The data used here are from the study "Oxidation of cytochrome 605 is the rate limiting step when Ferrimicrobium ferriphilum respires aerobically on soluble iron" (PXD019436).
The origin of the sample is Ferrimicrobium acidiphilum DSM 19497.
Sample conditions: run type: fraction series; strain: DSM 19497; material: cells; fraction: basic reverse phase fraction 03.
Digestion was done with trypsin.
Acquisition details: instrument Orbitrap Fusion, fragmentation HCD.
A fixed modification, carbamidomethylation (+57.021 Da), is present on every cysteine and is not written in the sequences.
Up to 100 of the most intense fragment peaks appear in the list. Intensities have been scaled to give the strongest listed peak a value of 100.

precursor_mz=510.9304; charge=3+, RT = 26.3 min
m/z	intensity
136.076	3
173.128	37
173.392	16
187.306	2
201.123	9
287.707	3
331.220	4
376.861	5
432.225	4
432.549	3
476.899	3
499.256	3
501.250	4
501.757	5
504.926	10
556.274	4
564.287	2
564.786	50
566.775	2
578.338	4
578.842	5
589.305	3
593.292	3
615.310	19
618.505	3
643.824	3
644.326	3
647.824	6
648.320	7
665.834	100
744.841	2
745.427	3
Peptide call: SLTTPAEIEEERR [90%]
Chemical formula: C63H107N19O25 | Calculated mass: 1529.7686 Da | Precursor mass error: +0.5 ppm | Intensity explained: 72% | Bond coverage: 5 of 12 | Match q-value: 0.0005 | Source protein: ATP-dependent DNA helicase UvrD1 (pcrA, A0A0D8FX22) | Position in protein: 580-592 | Precursor neutral mass: 1529.769 Da | Order not fixed by the main ion series: S1-L2, P5-E9
Annotation: y2 (331.220); y4 (589.305); y9^2+ (564.786); y10^2+ (615.310); y11^2+ (665.834); b2 (201.123); y9-NH3^2+ (556.274); a2 (173.128); parent-H2O^3+ (504.926)